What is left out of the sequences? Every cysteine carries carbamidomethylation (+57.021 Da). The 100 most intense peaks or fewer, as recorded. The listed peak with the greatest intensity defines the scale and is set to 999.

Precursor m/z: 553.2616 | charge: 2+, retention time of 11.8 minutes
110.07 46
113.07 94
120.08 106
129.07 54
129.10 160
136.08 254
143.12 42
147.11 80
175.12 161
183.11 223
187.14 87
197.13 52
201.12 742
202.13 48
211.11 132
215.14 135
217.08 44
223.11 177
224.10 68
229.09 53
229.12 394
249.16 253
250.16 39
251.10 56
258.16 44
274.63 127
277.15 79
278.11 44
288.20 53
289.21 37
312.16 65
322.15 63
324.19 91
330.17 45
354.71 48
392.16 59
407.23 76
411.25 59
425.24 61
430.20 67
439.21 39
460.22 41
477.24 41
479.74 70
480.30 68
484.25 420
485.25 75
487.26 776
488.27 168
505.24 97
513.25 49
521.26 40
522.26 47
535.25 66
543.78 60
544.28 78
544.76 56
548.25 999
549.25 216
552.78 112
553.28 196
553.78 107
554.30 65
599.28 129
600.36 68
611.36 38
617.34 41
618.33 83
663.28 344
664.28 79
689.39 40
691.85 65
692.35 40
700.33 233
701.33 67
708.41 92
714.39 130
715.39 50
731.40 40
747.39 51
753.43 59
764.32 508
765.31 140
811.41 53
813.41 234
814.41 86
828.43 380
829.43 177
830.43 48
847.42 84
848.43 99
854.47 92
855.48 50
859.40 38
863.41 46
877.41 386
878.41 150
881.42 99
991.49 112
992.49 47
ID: EVLTDPEM[+15.9949]R 0.99
Modified residues: oxidation on M8 | Calculated mass: 1104.5121 Da | Precursor error: -3.1 ppm | Explained intensity: 48% | Cleavages seen: 6 of 8 | Observed mass: 1104.509 Da | Residues the ladder does not order: E1-V2, P6-E7
Fragment annotation:
548.25 → y(4)
201.12 → a(2)
764.32 → y(6)
484.25 → y(4)-CH4SO
229.12 → b(2)
877.41 → y(7)
663.28 → y(5)
813.41 → y(7)-CH4SO
700.33 → y(6)-CH4SO
549.25 → y(4) iso1
175.12 → y(1)
878.41 → y(7) iso1
211.11 → b(2)-H2O
599.28 → y(5)-CH4SO
274.63 → y(4)(2+)
324.19 → b(3)-H2O
814.41 → y(7)-CH4SO iso1
664.28 → y(5) iso1
485.25 → y(4)-CH4SO iso1
479.74 → y(8)-H2O(2+)
430.20 → y(7)-H2O(2+)
701.33 → y(6)-CH4SO iso1
312.16 → internal-LTD-H2O
322.15 → y(2)
425.24 → b(4)-H2O
202.13 → a(2) iso1
330.17 → internal-LTD
258.16 → y(2)-CH4SO
521.26 → prec-CH4SO(2+)
439.21 → y(7)(2+)
859.40 → y(7)-H2O

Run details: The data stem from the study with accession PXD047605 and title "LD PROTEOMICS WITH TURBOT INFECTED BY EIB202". The sample is from Scophthalmus maximus. Conditions of this sample: material: liver lipid droplets; time: 48 hours post-injection; treatment: PBS injection (control). Digestion was done with trypsin. Measured on Q Exactive HF (HCD).